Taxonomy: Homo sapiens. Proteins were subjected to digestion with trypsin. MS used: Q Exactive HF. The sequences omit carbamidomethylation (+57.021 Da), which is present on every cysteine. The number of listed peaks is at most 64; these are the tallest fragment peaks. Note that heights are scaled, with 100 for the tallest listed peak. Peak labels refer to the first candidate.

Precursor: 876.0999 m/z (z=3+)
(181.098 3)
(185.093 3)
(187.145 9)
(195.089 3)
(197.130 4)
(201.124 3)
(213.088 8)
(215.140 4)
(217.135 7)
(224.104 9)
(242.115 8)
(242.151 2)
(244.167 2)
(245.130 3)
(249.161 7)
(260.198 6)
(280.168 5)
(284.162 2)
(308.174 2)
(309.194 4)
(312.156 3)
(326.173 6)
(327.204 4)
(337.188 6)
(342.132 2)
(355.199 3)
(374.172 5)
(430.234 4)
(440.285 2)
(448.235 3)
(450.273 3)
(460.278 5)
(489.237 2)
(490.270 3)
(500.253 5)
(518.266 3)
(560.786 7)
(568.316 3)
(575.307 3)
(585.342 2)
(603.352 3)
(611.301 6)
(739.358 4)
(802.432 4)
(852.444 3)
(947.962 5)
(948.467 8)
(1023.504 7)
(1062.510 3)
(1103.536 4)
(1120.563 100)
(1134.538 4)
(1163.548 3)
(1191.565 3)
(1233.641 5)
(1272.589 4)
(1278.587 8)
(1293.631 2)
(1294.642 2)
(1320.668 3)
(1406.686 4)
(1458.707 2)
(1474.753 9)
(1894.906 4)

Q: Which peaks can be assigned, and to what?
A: 187.145 [a2], 197.130 [b2-H2O], 215.140 [b2], 260.198 [y2], 284.162 [b3-H2O], 460.278 [y4], 575.307 [y5], 802.432 [y7], 947.962 [y16++], 948.467 [y16++ iso1], 1062.510 [y9], 1134.538 [y19++], 1191.565 [y10], 1278.587 [y11], 1406.686 [y12], 1894.906 [y16]

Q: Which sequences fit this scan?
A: ITSGPFEPDLYKSEMEVQDAELK
Confidence in the match: 99%

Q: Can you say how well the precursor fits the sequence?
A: Compared with the calculated m/z (876.0913), the error amounts to +9.8 ppm.

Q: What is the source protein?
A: Proliferation-associated protein 2G4 (PA2G4, Q9UQ80), residues 333 to 355.

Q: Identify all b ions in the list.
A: b2.

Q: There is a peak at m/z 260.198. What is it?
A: The peak at m/z 260.198 is assigned to y2, which represents the last 2 residues (LK), charge 1+.